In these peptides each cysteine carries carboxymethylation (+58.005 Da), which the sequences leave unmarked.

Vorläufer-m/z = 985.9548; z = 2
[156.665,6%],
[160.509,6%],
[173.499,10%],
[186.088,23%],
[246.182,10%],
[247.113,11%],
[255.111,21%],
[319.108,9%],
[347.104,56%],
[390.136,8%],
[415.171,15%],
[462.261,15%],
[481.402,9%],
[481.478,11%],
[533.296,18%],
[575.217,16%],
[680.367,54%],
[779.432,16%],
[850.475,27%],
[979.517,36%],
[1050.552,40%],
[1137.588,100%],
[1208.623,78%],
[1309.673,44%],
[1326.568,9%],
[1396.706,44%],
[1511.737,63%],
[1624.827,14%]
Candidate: ANCIDSTASAEAVFASEVK (confident, 99%)
Modified residues: only the fixed ones; Precursor mass error: +0.6 ppm; Matched intensity: 87%; Backbone bonds with an ion: 15 of 18; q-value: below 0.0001; Protein: rRNA 2'-O-methyltransferase fibrillarin (Fbl, P35550); Position in protein: 272-290; Organism: Mus musculus; Residues whose order the peaks leave open: A1-N2, S16-E17, V18-K19
Peaks accounted for:
b2	186.088
y2	246.182
a3	319.108
b3	347.104
internal CID	390.136
y4	462.261
y5	533.296
b5	575.217
y6	680.367
y7	779.432
y8	850.475
y9	979.517
y10	1050.552
y11	1137.588
y12	1208.623
y13	1309.673
y14	1396.706
y15	1511.737
y16	1624.827

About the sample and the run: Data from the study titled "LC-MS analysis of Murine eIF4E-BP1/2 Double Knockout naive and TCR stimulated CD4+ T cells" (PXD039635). Biological source: Mus musculus. Proteomes of naive CD4+ T cells from eIF4E-BP1/2 double knockout and wild type mice are compared before and after 48 h TCR stimulation. The design tests the effect of loss of the eIF4E-binding proteins and of T cell stimulation. Experimental condition: material: CD4+ T cells. Proteolytic enzyme: trypsin. The instrument used was Orbitrap Fusion.